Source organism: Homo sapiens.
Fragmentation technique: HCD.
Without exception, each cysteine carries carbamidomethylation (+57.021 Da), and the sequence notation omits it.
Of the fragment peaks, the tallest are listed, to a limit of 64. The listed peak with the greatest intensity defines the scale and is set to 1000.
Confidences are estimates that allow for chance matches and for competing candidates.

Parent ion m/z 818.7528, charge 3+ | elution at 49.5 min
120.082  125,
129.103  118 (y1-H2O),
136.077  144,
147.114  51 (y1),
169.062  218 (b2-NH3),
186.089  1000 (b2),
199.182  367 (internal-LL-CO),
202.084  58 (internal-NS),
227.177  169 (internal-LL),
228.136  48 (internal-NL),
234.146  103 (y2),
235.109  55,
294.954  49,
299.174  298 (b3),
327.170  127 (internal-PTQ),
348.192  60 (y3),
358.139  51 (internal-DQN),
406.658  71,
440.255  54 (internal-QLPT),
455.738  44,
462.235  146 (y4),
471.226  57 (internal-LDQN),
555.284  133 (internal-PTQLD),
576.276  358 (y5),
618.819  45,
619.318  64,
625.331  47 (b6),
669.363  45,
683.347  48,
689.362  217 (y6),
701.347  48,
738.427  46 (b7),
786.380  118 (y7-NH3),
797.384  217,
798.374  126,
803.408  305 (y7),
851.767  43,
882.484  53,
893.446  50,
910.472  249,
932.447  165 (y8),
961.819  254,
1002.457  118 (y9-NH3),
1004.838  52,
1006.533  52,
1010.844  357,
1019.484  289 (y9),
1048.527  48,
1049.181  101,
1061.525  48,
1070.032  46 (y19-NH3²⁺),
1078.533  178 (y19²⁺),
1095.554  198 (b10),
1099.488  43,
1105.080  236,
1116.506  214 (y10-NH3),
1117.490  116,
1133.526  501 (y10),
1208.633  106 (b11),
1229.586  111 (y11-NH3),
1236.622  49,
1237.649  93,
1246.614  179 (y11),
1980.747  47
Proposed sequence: GQLPTQLDQNLLNSENLNNNSK, confident
Mods: none
Error: +8.9 ppm
Explained intensity: 68%
From protein: Protein phosphatase Slingshot homolog 1 (SSH1, Q8WYL5)
Species: Homo sapiens
Stretches of unproven order: G1-Q2, P4-Q6, D8-N10